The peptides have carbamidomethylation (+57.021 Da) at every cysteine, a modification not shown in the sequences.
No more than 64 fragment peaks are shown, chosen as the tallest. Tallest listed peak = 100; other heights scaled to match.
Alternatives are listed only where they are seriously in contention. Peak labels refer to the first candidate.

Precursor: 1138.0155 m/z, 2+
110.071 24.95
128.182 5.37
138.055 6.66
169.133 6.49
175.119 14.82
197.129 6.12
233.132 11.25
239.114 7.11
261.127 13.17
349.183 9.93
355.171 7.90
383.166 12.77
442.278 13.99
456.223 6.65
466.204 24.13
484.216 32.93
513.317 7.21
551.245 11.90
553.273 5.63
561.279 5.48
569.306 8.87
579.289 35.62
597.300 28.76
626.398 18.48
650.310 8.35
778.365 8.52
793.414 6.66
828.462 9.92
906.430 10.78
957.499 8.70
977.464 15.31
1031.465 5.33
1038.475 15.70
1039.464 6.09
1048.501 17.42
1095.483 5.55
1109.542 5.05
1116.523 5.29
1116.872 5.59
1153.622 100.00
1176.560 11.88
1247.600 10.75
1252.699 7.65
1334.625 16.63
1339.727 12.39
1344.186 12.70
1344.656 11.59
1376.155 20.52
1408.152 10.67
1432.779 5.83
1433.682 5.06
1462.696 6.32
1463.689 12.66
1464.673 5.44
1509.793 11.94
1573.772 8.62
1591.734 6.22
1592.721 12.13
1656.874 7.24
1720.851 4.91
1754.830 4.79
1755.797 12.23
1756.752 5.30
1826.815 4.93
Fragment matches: 175.119 (y1 +R); 349.183 (y3 +SS); 551.245 (y5 +SD); 650.310 (y6 +V); 778.365 (y7 +Q); 906.430 (y8 +Q); 977.464 (y9 +A); 1048.501 (y10 +A); 1176.560 (y11 +Q); 1247.600 (y12 +A); 1334.625 (y13 +S); 1592.721 (y15 +EQ[Deamidated]); 1826.815 (y17 +AY); 261.127 (b2 +M[Oxidation]L); 197.129 (b2-CH4SO); 233.132 (a2)
Best hit: M[Oxidation]LSTAYEQ[Deamidated]SAQAAQQVSDSSR, good, 85%; M[Oxidation]LSTAYEQSAQAAQQVSDSSR picked at isotope +1, speculative, 10%
Chemical formula: C91H147N27O39S
Error: +4.1 ppm
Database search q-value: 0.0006
Organism: Homo sapiens
Neutral mass: 2274.016 Da

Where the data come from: This one is from Homo sapiens. Experimental condition: material: integrin adhesion complexes from keratinocytes; time: 72 h culture; extract: DTBP-crosslinked integrin adhesion complex isolation, in-gel trypsin digestion. Proteolysis: trypsin. Source instrument: Q Exactive HF.